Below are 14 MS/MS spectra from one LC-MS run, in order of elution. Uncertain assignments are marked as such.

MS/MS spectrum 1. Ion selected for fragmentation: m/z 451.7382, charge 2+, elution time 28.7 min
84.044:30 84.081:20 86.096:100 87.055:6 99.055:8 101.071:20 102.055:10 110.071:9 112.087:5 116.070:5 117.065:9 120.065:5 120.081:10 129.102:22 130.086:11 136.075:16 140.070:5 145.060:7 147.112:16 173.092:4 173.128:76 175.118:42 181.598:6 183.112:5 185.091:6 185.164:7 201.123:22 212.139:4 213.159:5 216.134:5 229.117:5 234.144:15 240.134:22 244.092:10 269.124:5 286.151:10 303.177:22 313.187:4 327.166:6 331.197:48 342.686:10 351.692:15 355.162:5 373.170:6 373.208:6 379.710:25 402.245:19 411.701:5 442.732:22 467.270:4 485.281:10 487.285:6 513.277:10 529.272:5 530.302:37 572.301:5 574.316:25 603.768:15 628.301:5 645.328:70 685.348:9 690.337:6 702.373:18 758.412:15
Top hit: GSLN[+0.9840]QVQR
Posterior probability: 99%
Matched intensity: 60%
Species: Homo sapiens
Annotated peaks: {"84.04": "immonium Q-NH3", "86.10": "immonium L/I", "101.07": "immonium Q", "112.09": "immonium R-NH3", "117.07": "a2", "145.06": "b2", "173.13": "int(SL-CO)", "175.12": "y1", "183.11": "int(SL-H2O)", "201.12": "int(SL)", "229.12": "int(LN[+0.9840])", "240.13": "b3-H2O", "244.09": "int(N[+0.9840]Q)", "286.15": "y2-NH3", "303.18": "y2", "355.16": "b4-H2O", "373.17": "b4", "379.71": "y6^2", "402.25": "y3", "442.73": "precursor-H2O^2", "513.28": "y4-NH3", "530.30": "y4", "628.30": "y5-NH3", "645.33": "y5", "758.41": "y6"}

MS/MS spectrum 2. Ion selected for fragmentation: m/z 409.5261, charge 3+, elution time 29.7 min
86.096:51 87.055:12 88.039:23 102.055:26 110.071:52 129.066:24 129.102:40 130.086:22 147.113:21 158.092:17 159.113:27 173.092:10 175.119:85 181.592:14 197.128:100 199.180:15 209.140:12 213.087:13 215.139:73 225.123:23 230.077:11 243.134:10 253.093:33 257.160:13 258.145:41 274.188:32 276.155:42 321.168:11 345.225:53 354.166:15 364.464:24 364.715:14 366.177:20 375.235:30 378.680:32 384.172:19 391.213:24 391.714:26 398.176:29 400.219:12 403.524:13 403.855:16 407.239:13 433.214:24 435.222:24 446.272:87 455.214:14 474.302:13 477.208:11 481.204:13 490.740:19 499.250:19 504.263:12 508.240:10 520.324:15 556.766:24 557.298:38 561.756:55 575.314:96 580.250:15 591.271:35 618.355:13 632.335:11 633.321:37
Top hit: NN[+0.9840]QIDHIDEK
Posterior probability: 85%
Close rivals: N[+0.9840]NQIDHIDEK, probability 10%
Matched intensity: 31%
Species: Homo sapiens
Annotated peaks, assuming the first: {"86.10": "immonium L/I", "87.06": "a1", "88.04": "immonium D", "102.06": "immonium E", "110.07": "immonium H", "129.10": "y1-H2O", "130.09": "y1-NH3", "147.11": "y1", "230.08": "b2", "258.15": "y2-H2O", "276.16": "y2", "321.17": "y5^2", "366.18": "int(IDH)", "378.68": "y6^2", "403.52": "precursor-H2O^3", "403.86": "precursor-NH3^3", "435.22": "y7^2", "481.20": "int(DHID)", "490.74": "y8-NH3^2", "499.25": "y8^2", "504.26": "y4", "556.77": "y9^2"}

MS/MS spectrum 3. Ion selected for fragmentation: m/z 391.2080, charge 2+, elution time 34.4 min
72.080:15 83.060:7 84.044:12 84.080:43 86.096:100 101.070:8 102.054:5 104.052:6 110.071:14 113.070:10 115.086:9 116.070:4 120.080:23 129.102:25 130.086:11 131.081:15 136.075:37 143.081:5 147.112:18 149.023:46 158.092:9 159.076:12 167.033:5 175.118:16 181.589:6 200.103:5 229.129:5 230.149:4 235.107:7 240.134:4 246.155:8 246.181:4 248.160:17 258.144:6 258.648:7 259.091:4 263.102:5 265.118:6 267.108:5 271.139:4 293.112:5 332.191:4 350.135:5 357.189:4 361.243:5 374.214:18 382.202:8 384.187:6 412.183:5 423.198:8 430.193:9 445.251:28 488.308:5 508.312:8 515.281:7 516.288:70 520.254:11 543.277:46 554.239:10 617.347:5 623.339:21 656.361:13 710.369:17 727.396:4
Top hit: ASDFITK
Posterior probability: 99%
Matched intensity: 38%
Species: Homo sapiens
Cleavage: one end was not made by the enzyme
Annotated peaks: {"84.08": "immonium K-NH3", "86.10": "immonium L/I", "120.08": "immonium F", "129.10": "y1-H2O", "130.09": "y1-NH3", "131.08": "a2", "147.11": "y1", "159.08": "b2", "230.15": "y2-H2O", "248.16": "y2", "350.14": "int(SDF)", "361.24": "y3", "382.20": "precursor-H2O^2", "508.31": "y4", "623.34": "y5", "710.37": "y6"}

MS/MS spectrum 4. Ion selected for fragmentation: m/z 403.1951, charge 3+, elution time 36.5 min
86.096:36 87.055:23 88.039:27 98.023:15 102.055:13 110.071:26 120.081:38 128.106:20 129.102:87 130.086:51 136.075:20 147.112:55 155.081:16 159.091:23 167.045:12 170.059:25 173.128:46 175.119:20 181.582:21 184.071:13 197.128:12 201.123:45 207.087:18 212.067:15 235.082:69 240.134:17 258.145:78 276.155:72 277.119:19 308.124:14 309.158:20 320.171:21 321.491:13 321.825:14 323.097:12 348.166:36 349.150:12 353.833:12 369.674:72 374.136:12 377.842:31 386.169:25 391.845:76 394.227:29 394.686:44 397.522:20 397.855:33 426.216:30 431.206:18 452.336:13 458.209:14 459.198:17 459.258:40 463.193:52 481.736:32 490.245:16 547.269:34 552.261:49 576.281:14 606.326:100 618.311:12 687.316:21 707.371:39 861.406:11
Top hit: NNQID[-18.0106]HIDEK
Posterior probability: 40%
Close rivals: NNQIDHID[-18.0106]EK, probability 40%; NNQIDHIDE[-18.0106]K, probability 10%
Species: Homo sapiens
Annotated peaks, assuming the first: {"86.10": "immonium L/I", "87.06": "a1", "88.04": "immonium D", "102.06": "immonium E", "110.07": "immonium H", "129.10": "y1-H2O", "130.09": "y1-NH3", "147.11": "y1", "212.07": "b2-NH3", "258.15": "y2-H2O", "276.16": "y2", "348.17": "int(ID[-18.0106]H)", "369.67": "y6^2", "397.52": "precursor-NH3^3", "426.22": "y7^2", "463.19": "int(D[-18.0106]HID)", "481.74": "y8-NH3^2", "490.25": "y8^2", "547.27": "y9^2"}

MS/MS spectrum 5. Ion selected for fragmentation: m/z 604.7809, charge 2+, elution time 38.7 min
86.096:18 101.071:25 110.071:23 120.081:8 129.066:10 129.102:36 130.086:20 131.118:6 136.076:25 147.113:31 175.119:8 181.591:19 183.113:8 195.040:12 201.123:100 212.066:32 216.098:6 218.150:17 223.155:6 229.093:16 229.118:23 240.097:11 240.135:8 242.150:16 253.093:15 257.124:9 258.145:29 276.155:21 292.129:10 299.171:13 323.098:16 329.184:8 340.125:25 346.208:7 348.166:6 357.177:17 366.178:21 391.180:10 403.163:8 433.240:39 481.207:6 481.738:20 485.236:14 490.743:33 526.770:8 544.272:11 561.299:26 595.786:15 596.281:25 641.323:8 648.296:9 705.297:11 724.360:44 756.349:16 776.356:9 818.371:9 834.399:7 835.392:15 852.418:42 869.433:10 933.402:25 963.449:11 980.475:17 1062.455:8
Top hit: NNQ[-17.0265]IDHIDEK
Posterior probability: 55%
Close rivals: N[-17.0265]NQIDHIDEK, probability 10%; NN[-17.0265]QIDHIDEK, probability 10%
Annotated peaks, assuming the first: {"86.10": "immonium L/I", "110.07": "immonium H", "129.10": "y1-H2O", "130.09": "y1-NH3", "147.11": "y1", "201.12": "int(ID-CO)", "212.07": "b2-NH3", "229.09": "b2", "229.12": "int(ID)", "253.09": "int(DH)", "258.15": "y2-H2O", "276.16": "y2", "323.10": "b3-NH3", "340.13": "b3", "366.18": "int(IDH)", "391.18": "y3", "481.21": "int(DHID)", "481.74": "y8-H2O^2", "490.74": "y8^2", "595.79": "precursor-H2O^2", "641.32": "y5", "705.30": "b6", "756.35": "y6", "818.37": "b7", "852.42": "y7-NH3", "869.43": "y7", "933.40": "b8", "963.45": "y8-NH3", "980.48": "y8", "1062.46": "b9"}

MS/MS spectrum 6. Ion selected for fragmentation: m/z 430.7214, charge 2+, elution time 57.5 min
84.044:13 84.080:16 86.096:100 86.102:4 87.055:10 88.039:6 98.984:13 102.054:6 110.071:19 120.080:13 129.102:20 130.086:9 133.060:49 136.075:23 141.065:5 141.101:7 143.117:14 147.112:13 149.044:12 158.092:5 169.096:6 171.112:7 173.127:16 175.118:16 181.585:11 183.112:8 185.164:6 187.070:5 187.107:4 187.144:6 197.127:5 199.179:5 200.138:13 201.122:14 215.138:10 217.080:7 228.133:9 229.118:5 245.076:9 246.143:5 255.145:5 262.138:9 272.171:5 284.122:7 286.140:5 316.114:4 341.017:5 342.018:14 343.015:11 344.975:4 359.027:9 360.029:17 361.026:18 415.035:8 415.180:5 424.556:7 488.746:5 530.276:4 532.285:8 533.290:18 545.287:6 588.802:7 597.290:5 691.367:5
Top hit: VAN[+0.9840]EVTLN
Posterior probability: 70%
Annotated peaks: {"84.04": "immonium E-H2O", "86.10": "immonium L/I", "87.06": "immonium N", "102.05": "immonium E", "133.06": "y1", "143.12": "a2", "171.11": "b2", "228.13": "y2-H2O", "229.12": "y2-NH3", "246.14": "y2", "286.14": "b3", "316.11": "int(AN[+0.9840]E)", "415.18": "b4", "597.29": "b6-H2O"}

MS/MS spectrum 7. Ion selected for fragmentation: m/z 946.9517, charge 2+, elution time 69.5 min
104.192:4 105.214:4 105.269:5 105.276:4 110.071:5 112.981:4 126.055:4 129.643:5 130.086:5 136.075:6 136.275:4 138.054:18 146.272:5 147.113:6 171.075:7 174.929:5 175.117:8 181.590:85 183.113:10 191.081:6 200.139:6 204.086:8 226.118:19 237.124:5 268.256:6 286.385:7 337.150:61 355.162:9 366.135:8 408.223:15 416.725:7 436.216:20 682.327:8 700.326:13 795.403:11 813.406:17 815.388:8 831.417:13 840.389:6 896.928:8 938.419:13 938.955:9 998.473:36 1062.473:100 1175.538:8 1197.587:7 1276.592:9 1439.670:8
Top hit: EPQVYTLPPSQEEM[+15.9949]TK
Posterior probability: 20%
Close rivals: EPQVYTLP[+15.9949]PSQEEMTK, probability 10%; EPQVYTLPP[+15.9949]SQEEMTK, probability 10%
Annotated peaks, assuming the first: {"130.09": "y1-NH3", "136.08": "immonium Y", "147.11": "y1", "226.12": "int(PQ)", "337.15": "b3-H2O", "355.16": "b3", "436.22": "b4-H2O", "700.33": "b6-H2O", "813.41": "b7-H2O", "831.42": "b7", "998.47": "y9-CH4SO", "1062.47": "y9", "1175.54": "y10", "1276.59": "y11", "1439.67": "y12"}

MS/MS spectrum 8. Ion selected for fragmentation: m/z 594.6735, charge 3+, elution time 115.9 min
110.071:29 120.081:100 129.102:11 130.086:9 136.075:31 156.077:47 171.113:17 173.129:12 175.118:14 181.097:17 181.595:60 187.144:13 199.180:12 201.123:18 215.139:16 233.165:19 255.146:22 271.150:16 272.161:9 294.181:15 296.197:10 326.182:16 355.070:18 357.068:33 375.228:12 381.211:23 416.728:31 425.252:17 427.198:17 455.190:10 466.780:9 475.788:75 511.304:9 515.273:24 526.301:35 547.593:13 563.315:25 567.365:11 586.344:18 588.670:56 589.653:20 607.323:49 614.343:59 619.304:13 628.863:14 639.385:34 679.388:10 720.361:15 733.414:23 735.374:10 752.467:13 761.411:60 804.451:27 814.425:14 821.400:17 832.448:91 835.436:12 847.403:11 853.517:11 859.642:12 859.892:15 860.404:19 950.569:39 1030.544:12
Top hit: RNPFVFAPTLLTVAVH
Posterior probability: 99%
Matched intensity: 67%
Species: Homo sapiens
Cleavage: one end was not made by the enzyme
Annotated peaks: {"110.07": "immonium H", "120.08": "immonium F", "156.08": "y1", "171.11": "int(VA)", "173.13": "int(TV-CO)", "187.14": "int(TL-CO)", "201.12": "int(TV)", "215.14": "int(TL)", "255.15": "y2", "271.15": "b2", "272.16": "int(TVA)", "326.18": "y3", "381.21": "b6^2", "416.73": "b7^2", "425.25": "y4", "466.78": "y9-H2O^2", "475.79": "y9^2", "511.30": "y10^2", "515.27": "b4", "526.30": "y5", "563.32": "b10-H2O^2", "586.34": "a5", "588.67": "precursor-H2O^3", "614.34": "b5", "628.86": "b11^2", "639.39": "y6", "679.39": "b12^2", "733.41": "a6", "752.47": "y7", "761.41": "b6", "804.45": "y15-H2O^2", "832.45": "b7", "853.52": "y8", "950.57": "y9", "1030.54": "b9"}

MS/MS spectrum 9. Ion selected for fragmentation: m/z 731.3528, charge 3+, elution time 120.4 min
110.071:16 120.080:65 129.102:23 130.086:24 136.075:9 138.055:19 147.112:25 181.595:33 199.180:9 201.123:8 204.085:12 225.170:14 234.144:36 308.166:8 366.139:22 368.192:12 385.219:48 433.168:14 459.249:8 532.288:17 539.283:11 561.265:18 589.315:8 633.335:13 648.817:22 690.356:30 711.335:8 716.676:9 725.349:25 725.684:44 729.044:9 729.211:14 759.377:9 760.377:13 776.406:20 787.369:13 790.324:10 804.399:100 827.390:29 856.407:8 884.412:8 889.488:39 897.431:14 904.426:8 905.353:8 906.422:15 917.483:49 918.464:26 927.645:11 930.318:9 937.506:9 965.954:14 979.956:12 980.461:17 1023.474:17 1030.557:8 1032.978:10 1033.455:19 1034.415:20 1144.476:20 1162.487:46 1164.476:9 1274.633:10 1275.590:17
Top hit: RLDFTGNLIEDIEDGTFSK with a sodium ion in place of a proton (+21.982 Da); the site is not settled
Posterior probability: 90%
Species: Homo sapiens
Annotated peaks: {"120.08": "immonium F", "129.10": "y1-H2O", "130.09": "y1-NH3", "147.11": "y1", "234.14": "y2", "308.17": "b5-H2O^2", "368.19": "b3-NH3", "385.22": "b3", "459.25": "b8^2", "532.29": "b4", "539.28": "y5", "633.34": "b5", "648.82": "b11^2", "690.36": "b6", "725.35": "precursor-H2O^3", "725.68": "precursor-NH3^3", "776.41": "a7", "787.37": "b7-NH3", "804.40": "b7", "827.39": "b14^2", "889.49": "a8", "904.43": "y16^2", "906.42": "b16^2", "917.48": "b8", "979.96": "b17^2", "980.46": "b17^2 M+1", "1023.47": "b18^2", "1030.56": "b9", "1033.46": "y9", "1144.48": "y10-H2O", "1162.49": "y10"}

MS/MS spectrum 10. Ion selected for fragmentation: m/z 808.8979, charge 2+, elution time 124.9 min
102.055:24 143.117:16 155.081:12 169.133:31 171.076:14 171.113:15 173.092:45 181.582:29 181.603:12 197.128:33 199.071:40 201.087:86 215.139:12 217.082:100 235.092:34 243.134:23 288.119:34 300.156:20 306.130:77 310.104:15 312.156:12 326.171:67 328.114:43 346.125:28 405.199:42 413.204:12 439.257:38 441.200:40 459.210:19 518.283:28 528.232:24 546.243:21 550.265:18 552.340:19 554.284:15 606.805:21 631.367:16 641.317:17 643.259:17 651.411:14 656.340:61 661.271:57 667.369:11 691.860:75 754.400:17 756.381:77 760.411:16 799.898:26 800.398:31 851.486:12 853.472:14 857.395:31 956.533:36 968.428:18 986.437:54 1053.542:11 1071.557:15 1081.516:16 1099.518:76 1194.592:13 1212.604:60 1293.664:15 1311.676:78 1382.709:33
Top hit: ESELSDPVELLVAES
Posterior probability: 99%
Matched intensity: 79%
Species: Homo sapiens
Cleavage: one end was not made by the enzyme
Annotated peaks: {"102.06": "a1", "143.12": "int(VA-CO)", "169.13": "int(PV-CO)", "171.11": "int(VA)", "173.09": "int(AE-CO)", "197.13": "int(PV)", "199.07": "b2-H2O", "201.09": "int(AE)", "215.14": "int(EL-CO)", "217.08": "b2", "235.09": "y2", "243.13": "int(EL)", "288.12": "y3-H2O", "300.16": "int(VAE)", "306.13": "y3", "312.16": "int(DPV)", "326.17": "int(PVE)", "328.11": "b3-H2O", "346.13": "b3", "405.20": "y4", "413.20": "int(LSDP)", "439.26": "int(PVEL)", "441.20": "b4-H2O", "459.21": "b4", "518.28": "y5", "528.23": "b5-H2O", "546.24": "b5", "552.34": "int(PVELL)", "631.37": "y6", "643.26": "b6-H2O", "651.41": "int(PVELLV)", "661.27": "b6", "760.41": "y7", "799.90": "precursor-H2O^2", "800.40": "precursor-H2O^2 M+1", "857.40": "b8", "956.53": "y9", "968.43": "b9-H2O", "986.44": "b9", "1053.54": "y10-H2O", "1071.56": "y10", "1081.52": "b10-H2O", "1099.52": "b10", "1194.59": "b11-H2O", "1212.60": "b11", "1293.66": "b12-H2O", "1311.68": "b12", "1382.71": "b13"}

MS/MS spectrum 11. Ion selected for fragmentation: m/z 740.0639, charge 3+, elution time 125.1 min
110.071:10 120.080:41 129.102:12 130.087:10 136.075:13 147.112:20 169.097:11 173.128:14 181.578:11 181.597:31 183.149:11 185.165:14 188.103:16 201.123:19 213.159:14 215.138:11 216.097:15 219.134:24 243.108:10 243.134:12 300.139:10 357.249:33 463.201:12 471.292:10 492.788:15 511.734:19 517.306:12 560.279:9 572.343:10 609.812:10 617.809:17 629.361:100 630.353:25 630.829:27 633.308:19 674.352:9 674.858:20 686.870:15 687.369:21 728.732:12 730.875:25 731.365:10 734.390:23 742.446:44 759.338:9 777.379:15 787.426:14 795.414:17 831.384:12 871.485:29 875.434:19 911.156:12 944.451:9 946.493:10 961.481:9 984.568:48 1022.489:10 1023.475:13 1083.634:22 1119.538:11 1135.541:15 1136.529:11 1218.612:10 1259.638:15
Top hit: VTFN[+0.9840]GLNQM[+15.9949]IVIELGTNPLK
Posterior probability: 80%
Close rivals: VTFNGLN[+0.9840]QM[+15.9949]IVIELGTNPLK, probability 10%; VTFNGLNQ[+0.9840]M[+15.9949]IVIELGTNPLK, probability 5%
Species: Homo sapiens
Annotated peaks, assuming the first: {"120.08": "immonium F", "129.10": "y1-H2O", "130.09": "y1-NH3", "147.11": "y1", "173.13": "a2", "185.17": "int(IV-CO)", "188.10": "int(TN-CO)", "201.12": "b2", "213.16": "int(IV)", "215.14": "int(IE-CO)", "216.10": "int(TN)", "243.11": "int(NQ)", "243.13": "int(IE)", "357.25": "y3", "471.29": "y4", "492.79": "y9^2", "572.34": "y5", "629.36": "y6", "734.39": "precursor-NH3^3", "742.45": "y7", "871.49": "y8", "984.57": "y9", "1083.63": "y10", "1135.54": "b10"}

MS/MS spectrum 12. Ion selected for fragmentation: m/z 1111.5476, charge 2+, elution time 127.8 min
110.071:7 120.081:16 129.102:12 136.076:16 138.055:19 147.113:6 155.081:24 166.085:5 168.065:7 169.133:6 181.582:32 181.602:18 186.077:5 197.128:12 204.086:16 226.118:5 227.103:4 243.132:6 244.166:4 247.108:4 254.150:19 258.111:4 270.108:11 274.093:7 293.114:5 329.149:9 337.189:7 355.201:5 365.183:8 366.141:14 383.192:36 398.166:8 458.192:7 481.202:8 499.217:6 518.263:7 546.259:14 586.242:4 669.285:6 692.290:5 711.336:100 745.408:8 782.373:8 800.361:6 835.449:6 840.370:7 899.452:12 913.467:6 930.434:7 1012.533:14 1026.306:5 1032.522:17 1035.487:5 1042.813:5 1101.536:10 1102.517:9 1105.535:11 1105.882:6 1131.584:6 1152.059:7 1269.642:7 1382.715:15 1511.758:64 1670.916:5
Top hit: VPGDQTSTIIQELEPGVEYF
Posterior probability: 99%
Matched intensity: 57%
Species: Homo sapiens
Cleavage: one end was not made by the enzyme
Annotated peaks: {"120.08": "immonium F", "136.08": "immonium Y", "155.08": "int(PG)", "166.09": "y1", "169.13": "a2", "197.13": "b2", "227.10": "int(EP)", "243.13": "int(EL)", "254.15": "b3", "258.11": "int(QE)", "270.11": "int(PGD)", "293.11": "int(EY)", "329.15": "y2", "383.19": "int(EPGV)", "398.17": "int(PGDQ)", "458.19": "y3", "499.22": "int(PGDQT)", "546.26": "int(PGVEY)", "586.24": "int(PGDQTS)", "711.34": "y6", "840.37": "y7", "899.45": "b9", "1012.53": "b10", "1269.64": "b12", "1382.72": "b13", "1511.76": "b14"}

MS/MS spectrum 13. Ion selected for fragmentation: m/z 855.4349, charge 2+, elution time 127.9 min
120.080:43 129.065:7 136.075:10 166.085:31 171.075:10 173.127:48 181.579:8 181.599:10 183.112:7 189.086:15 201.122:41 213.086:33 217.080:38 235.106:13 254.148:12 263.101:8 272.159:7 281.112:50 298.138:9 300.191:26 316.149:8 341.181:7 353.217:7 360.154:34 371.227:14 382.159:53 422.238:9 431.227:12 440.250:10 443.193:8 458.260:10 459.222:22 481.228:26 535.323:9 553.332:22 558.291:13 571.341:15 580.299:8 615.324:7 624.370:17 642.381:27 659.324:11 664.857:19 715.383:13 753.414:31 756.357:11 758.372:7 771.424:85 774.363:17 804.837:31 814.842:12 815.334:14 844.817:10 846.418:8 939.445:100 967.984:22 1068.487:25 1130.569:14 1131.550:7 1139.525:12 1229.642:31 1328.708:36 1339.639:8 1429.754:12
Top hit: SLVASLAEPDFVVTDF
Posterior probability: 99%
Matched intensity: 78%
Species: Homo sapiens
Cleavage: one end was not made by the enzyme
Annotated peaks: {"120.08": "immonium F", "166.09": "y1", "173.13": "a2", "183.11": "b2-H2O", "189.09": "int(TD-CO)", "201.12": "b2", "213.09": "int(PD)", "217.08": "int(TD)", "254.15": "int(ASL-H2O)", "263.10": "y2-H2O", "272.16": "int(ASL)", "281.11": "y2", "298.14": "int(AEP)", "300.19": "b3", "316.15": "int(VTD)", "353.22": "b4-H2O", "360.15": "int(PDF)", "371.23": "b4", "382.16": "y3", "440.25": "b5-H2O", "458.26": "b5", "459.22": "int(PDFV)", "481.23": "y4", "553.33": "b6-H2O", "558.29": "int(PDFVV)", "571.34": "b6", "580.30": "y5", "624.37": "b7-H2O", "642.38": "b7", "753.41": "b8-H2O", "771.42": "b8", "939.45": "y8", "1068.49": "y9", "1130.57": "b11", "1139.53": "y10", "1229.64": "b12", "1328.71": "b13", "1339.64": "y12", "1429.75": "b14"}

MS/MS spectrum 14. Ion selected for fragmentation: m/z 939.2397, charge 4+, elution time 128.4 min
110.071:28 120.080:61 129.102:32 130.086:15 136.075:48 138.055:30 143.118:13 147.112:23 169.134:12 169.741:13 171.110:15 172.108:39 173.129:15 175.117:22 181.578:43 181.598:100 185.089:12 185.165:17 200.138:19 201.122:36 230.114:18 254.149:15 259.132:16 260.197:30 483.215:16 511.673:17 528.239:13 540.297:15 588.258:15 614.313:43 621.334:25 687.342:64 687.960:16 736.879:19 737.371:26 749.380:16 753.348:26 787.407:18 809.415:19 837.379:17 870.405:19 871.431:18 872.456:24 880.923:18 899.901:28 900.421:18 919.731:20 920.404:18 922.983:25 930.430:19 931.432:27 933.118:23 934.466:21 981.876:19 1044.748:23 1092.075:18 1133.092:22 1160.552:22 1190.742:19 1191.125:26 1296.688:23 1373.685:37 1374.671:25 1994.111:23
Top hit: VGSAADIPINISETDLSLLTATVVPPSGREEPC[+47.9847]LLK
Posterior probability: 35%
Annotated peaks: {"129.10": "a2", "130.09": "y1-NH3", "147.11": "y1", "230.11": "int(SAA)", "260.20": "y2", "483.22": "b6-H2O", "614.31": "b7", "621.33": "y5", "687.34": "y12^2", "736.88": "y13^2", "872.46": "y16^2", "922.98": "y17^2", "1373.69": "y12"}

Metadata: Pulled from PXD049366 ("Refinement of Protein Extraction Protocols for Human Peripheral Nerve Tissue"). The material is from Homo sapiens. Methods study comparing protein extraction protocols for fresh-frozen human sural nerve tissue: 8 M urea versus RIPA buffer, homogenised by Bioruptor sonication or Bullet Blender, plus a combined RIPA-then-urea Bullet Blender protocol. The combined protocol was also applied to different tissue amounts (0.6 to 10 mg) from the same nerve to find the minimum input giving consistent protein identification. The sample: material: sural nerve tissue, fresh frozen; extract: RIPA buffer then 8 M urea, Bullet Blender; dose: 4700 µg tissue. Protease for the digest: trypsin. Instrument and fragmentation method: Orbitrap Eclipse, HCD.